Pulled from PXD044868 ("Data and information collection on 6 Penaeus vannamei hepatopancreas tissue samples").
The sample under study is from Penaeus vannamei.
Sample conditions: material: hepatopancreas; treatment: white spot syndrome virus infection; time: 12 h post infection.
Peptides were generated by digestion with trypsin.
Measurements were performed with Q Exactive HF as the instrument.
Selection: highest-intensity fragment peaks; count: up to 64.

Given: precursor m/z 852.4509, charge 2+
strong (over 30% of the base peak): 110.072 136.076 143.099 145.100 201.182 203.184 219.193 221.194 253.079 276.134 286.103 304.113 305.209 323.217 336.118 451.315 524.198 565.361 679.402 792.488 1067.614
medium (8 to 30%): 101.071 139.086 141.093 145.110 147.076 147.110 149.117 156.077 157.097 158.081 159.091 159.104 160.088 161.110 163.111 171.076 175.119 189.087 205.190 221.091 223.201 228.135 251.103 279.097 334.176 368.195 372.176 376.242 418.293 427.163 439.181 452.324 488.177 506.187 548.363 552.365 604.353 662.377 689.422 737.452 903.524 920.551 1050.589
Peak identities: 451.315 y1 | 565.361 y2 | 679.402 y3 | 792.488 y4 | 920.551 y5 | 1067.614 y6 | 189.087 b2 | 304.113 b3 | 524.198 b5 | 662.377 y3-NH3 | 903.524 y5-NH3 | 1050.589 y6-NH3 | 171.076 b2-H2O | 286.103 b3-H2O | 506.187 b5-H2O | 334.176 internal-YGI | 336.118 internal-DYG | 101.071 Imm-Q | 136.076 Imm-Y
Ranked matches:
1. STDYGIFQINNK[iTRAQ8plex] (near certain, 99%)
Theoretical neutral mass: 1702.8833 Da
Precursor mass error: +2.3 ppm
Intensity explained: 39%
Residues the ladder does not order: S1-T2, Y4-G5